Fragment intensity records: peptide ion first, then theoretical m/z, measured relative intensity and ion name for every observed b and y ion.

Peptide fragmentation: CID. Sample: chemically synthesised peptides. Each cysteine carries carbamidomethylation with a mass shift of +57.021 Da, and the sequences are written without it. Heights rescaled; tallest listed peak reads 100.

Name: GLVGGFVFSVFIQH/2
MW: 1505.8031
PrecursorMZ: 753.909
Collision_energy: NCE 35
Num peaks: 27
270.181 2 b3
284.135 6 y2
327.203 4 b4
384.224 2 b5
397.219 15 y3
439.232 3 y7^2+
531.293 16 b6
544.288 89 y4
562.300 4 y9^2+
590.811 5 y10^2+
619.322 11 y11^2+
630.361 27 b7
643.356 28 y5
668.856 30 y12^2+
725.398 100 y13^2+
730.388 55 y6
777.429 36 b8
864.461 21 b9
877.457 54 y7
963.530 52 b10
976.525 26 y8
1110.598 20 b11
1123.594 10 y9
1180.615 8 y10
1223.682 5 b12
1237.636 17 y11
1351.741 17 b13

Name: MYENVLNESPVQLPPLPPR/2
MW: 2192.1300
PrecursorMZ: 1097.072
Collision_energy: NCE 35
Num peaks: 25
369.224 16 y3
508.816 11 y9^2+
538.197 2 b4
579.361 5 y5
637.265 2 b5
676.414 100 y6
750.349 2 b6
789.498 25 y7
864.392 4 b7
917.557 2 y8
950.020 3 y17^2+
993.435 5 b8
1016.625 2 y9
1080.467 12 b9
1113.678 22 y10
1200.710 24 y11
1329.753 12 y12
1404.646 7 b12
1443.795 15 y13
1517.730 38 b13
1556.880 9 y14
1614.783 1 b14
1769.991 1 y16
1824.920 19 b16
1921.973 2 b17

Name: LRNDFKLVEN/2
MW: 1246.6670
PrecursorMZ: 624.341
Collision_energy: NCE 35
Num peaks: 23
262.103 9 y2
270.192 5 b2
301.679 3 y5^2+
361.172 7 y3
375.213 3 y6^2+
384.235 1 b3
387.716 5 b6^2+
432.727 3 y7^2+
444.259 16 b7^2+
474.256 11 y4
493.793 29 b8^2+
499.262 55 b4
558.314 59 b9^2+
567.799 32 y9^2+
602.351 39 y5
646.331 24 b5
749.419 33 y6
774.426 35 b6
864.446 1 y7
887.510 25 b7
978.489 5 y8
986.578 100 b8
1115.621 3 b9

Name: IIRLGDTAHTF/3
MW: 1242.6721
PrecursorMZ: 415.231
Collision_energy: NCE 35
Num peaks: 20
166.086 19 y1
227.175 16 b2
248.684 5 b4^2+
267.134 14 y2
277.195 3 b5^2+
288.642 5 y5^2+
334.708 16 b6^2+
383.277 5 b3
385.232 11 b7^2+
431.209 8 y8^2+
475.230 14 y4
489.280 16 b9^2+
496.361 3 b4
509.259 100 y9^2+
539.804 46 b10^2+
553.382 5 b5
565.801 95 y10^2+
576.278 11 y5
668.409 5 b6
691.305 3 y6

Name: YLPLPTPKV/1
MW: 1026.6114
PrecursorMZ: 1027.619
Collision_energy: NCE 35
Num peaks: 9
343.234 13 y3
374.207 2 b3
487.292 2 b4
541.334 35 y5
654.419 2 y6
685.392 8 b6
751.471 100 y7
864.555 3 y8
910.540 6 b8

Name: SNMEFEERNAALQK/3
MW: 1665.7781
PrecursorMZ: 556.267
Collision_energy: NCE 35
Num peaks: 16
202.082 9 b2
333.123 3 b3
388.255 1 y3
400.741 3 y7^2+
459.293 3 y4
462.165 3 b4
465.262 8 y8^2+
512.214 3 b8^2+
530.330 16 y5
603.317 38 y10^2+
604.754 3 b10^2+
644.373 3 y6
667.839 44 y11^2+
733.359 100 y12^2+
760.844 1 b13^2+
790.380 2 y13^2+